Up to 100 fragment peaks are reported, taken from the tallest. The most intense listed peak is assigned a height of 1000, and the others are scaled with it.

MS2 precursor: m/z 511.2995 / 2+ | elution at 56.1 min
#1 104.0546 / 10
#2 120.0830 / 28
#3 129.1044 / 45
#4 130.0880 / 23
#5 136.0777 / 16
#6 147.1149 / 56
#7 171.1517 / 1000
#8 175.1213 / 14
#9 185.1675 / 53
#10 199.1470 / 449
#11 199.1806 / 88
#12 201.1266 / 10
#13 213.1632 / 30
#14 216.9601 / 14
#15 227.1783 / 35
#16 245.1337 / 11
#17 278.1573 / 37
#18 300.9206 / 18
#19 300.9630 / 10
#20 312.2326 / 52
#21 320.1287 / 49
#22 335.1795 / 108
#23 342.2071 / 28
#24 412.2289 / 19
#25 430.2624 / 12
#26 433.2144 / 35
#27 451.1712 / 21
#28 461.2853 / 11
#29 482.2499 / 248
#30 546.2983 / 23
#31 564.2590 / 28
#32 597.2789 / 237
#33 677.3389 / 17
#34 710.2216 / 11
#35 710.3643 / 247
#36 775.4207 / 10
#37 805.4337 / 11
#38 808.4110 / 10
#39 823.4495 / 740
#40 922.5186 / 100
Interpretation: VVLIDFGMK (almost certain)
Modified residues: none
Formula: C48H80N10O12S
Theoretical neutral mass: 1020.5678 Da
Mass error: +16.3 ppm
Source protein: Carbamoyl phosphate synthase small chain (pyrAA, A0A1D2JX70)
Residues: 173-181
Order not shown by the fragments: none
Fragment assignments: immonium M = 104.05, immonium F = 120.08, y1-H2O = 129.10, y1-NH3 = 130.09, y1 = 147.11, a2 = 171.15, int VL-CO = 185.17, b2 = 199.15, int VL = 213.16, int LI = 227.18, y2 = 278.16, b3 = 312.23, int DFG = 320.13, y3 = 335.18, int LID = 342.21, y7 2+ = 412.23, int IDFG = 433.21, int DFGM = 451.17, y4 = 482.25, y5 = 597.28, y6 = 710.36, y7-H2O = 805.43, y7 = 823.45, y8 = 922.52

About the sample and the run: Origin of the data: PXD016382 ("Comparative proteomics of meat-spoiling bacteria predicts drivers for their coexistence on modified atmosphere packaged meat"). Sample conditions: material: bacterial cells; medium: meat simulation medium; time: exponential growth phase. Digest: trypsin. Setup: Q Exactive HF-X, HCD.